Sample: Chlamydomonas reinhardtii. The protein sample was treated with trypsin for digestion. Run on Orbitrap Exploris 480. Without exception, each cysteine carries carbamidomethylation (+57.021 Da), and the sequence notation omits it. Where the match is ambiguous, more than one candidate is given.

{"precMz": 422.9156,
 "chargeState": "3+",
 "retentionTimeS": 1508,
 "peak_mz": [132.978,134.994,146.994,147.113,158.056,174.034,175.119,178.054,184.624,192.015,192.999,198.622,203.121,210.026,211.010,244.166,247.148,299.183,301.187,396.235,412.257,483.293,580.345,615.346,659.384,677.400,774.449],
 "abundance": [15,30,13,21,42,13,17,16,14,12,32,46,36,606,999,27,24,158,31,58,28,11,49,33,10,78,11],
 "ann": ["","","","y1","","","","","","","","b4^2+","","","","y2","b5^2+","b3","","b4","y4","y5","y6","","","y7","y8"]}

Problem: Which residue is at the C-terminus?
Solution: K, lysine.

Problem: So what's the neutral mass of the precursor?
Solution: Neutral mass = 3 × (m/z − 1.00728) = 1265.725 Da.

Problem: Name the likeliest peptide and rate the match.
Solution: RAAPPPPPAPAPK
Posterior probability: 99%